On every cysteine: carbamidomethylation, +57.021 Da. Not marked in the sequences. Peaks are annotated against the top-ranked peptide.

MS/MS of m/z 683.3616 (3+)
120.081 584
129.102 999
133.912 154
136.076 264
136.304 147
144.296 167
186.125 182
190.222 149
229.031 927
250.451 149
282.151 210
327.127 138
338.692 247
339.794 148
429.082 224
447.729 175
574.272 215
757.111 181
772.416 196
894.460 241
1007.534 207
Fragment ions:
m/z 282.151: b5 2+
m/z 338.692: b6 2+ +L
m/z 447.729: b8 2+ +MS
m/z 1007.534: b9 +L
m/z 120.081: imm. F
m/z 136.076: imm. Y
Putative peptide: KEPAHLMSLFGGKPM(+15.99)IIY - toss-up, 60%

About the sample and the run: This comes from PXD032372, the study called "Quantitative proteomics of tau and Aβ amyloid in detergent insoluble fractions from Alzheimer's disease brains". Origin (species): Homo sapiens. Sample details: material: frontal cortex; clinical group: Alzheimer's disease. Digestion enzyme: Lys-N. Spectra from Orbitrap Eclipse, fragmentation method HCD.